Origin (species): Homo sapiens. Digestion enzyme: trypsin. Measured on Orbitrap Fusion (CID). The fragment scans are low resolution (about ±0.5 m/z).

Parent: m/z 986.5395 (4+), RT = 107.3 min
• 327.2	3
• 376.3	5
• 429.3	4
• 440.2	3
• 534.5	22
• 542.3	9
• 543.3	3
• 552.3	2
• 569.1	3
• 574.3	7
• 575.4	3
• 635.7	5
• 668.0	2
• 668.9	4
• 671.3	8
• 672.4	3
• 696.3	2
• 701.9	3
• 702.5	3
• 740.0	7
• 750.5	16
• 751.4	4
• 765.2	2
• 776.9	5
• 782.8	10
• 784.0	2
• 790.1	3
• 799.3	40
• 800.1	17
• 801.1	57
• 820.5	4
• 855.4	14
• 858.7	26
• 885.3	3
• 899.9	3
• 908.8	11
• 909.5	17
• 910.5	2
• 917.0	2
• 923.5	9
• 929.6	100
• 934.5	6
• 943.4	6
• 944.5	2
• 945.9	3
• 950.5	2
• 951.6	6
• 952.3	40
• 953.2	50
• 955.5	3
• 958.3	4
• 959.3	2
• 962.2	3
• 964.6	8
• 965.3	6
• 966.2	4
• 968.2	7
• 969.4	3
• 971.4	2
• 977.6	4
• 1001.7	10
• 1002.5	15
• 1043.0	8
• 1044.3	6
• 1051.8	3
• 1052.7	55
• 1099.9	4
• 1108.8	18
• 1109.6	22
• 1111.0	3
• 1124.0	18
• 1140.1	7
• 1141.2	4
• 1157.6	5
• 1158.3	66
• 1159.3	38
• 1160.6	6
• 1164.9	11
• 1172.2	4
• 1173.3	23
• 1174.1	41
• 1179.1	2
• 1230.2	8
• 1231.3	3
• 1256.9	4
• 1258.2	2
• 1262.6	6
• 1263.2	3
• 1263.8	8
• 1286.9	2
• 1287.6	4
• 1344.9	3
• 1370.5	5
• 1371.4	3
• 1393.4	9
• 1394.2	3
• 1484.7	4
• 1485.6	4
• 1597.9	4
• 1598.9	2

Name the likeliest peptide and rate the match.
(tmt)-QAIEEEGGDPDNIELTVSTDTPNK(tmt)K(tmt)PTK(tmt), confident

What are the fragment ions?
m/z 542.3: b3
m/z 543.3: b3 isotope
m/z 574.3: y3
m/z 575.4: y3 isotope
m/z 671.3: b4
m/z 672.4: b4 isotope
m/z 750.5: y7 2+
m/z 782.8: y15 3+
m/z 799.3: b13 2+
m/z 801.1: y8 2+
m/z 858.7: y17 3+ or y9 2+
m/z 908.8: y10 2+
m/z 929.6: y19 3+ or b6
m/z 952.3: y11 2+
m/z 1052.7: y13 2+
m/z 1109.6: y14 2+
m/z 1124.0: b25 3+
m/z 1158.3: b9
m/z 1159.3: b9 isotope
m/z 1164.9: y15-H2O 2+ or y15-NH3 2+
m/z 1174.1: y15 2+
m/z 1230.2: y16 2+
m/z 1370.5: b11
m/z 1371.4: b11 isotope
m/z 1393.4: y19 2+

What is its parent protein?
SAFB-like transcription modulator (SLTM, Q9NWH9), residues 54 to 81.

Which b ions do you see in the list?
b3, b4, b9, b11, b13 and b25.